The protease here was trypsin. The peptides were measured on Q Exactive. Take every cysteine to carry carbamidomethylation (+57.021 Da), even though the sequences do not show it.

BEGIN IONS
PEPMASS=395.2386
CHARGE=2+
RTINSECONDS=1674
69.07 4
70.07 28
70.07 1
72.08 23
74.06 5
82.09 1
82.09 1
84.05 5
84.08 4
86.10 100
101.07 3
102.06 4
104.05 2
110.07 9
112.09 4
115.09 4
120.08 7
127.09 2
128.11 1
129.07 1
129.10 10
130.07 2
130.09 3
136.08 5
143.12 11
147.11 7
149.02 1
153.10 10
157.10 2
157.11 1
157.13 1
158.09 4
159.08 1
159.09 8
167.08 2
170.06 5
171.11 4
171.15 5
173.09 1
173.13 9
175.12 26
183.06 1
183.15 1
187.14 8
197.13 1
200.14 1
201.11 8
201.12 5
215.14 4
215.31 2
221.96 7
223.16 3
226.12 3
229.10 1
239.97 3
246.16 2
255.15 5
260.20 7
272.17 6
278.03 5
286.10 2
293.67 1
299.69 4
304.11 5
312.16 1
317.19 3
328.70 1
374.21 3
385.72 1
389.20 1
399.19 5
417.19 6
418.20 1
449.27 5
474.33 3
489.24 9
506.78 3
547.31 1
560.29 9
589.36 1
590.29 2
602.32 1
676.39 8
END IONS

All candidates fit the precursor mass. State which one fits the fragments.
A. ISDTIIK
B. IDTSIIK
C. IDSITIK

It's A: ISDTIIK. b and y ions with a match: 7 for A, 4 for B and 4 for C.

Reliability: very strong, 99%
Annotated peaks:
| m/z | ion |
|---|---|
| 74.06 | imm. T |
| 84.08 | imm. K-NH3 |
| 86.10 | imm. L/I |
| 129.10 | y1-H2O |
| 130.09 | y1-NH3 |
| 147.11 | y1 |
| 173.13 | a2 |
| 201.12 | b2 |
| 260.20 | y2 |
| 286.10 | int(SDT-H2O) |
| 304.11 | int(SDT) |
| 389.20 | a4 |
| 399.19 | b4-H2O |
| 417.19 | b4 |
| 474.33 | y4 |
| 589.36 | y5 |
| 676.39 | y6 |